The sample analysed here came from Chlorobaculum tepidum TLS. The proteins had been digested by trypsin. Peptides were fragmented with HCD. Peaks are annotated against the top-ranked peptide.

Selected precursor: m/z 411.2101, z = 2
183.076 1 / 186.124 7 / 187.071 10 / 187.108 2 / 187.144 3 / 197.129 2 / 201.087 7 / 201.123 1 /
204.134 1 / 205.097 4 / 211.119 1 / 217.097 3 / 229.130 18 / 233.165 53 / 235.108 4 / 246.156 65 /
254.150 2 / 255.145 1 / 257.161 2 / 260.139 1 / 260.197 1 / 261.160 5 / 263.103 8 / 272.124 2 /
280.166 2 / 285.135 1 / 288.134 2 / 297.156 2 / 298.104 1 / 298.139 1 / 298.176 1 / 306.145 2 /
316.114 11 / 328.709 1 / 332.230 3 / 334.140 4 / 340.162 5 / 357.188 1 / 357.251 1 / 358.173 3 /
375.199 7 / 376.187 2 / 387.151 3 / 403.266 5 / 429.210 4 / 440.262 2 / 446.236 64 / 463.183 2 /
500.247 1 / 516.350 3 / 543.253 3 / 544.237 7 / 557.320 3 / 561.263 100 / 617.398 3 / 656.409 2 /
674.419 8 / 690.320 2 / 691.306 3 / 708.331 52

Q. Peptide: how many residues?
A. It has 7 residues.

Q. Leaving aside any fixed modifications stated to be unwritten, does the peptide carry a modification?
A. No, none to report.

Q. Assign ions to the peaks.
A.
| m/z | ion |
|---|---|
| 246.156 | y2 |
| 375.199 | y3 |
| 446.236 | y4 |
| 561.263 | y5 |
| 708.331 | y6 |
| 261.160 | b2 |
| 376.187 | b3 |
| 229.130 | y2-NH3 |
| 357.188 | y3-H2O |
| 543.253 | y5-H2O |
| 544.237 | y5-NH3 |
| 690.320 | y6-H2O |
| 691.306 | y6-NH3 |
| 358.173 | b3-H2O |
| 429.210 | b4-H2O |
| 233.165 | a2 |
| 183.076 | AE-H2O internal |
| 187.071 | DA internal |
| 201.087 | AE internal |
| 235.108 | FD-CO internal |
| 263.103 | FD internal |
| 272.124 | AEA internal |
| 298.104 | DAE-H2O internal |
| 316.114 | DAE internal |
| 334.140 | FDA internal |
| 387.151 | DAEA internal |
| 463.183 | FDAE internal |

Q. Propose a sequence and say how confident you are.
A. LFDAEAR (99%)

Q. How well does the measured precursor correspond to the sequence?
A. Since the calculated m/z is 411.2112, the error works out to -2.8 ppm.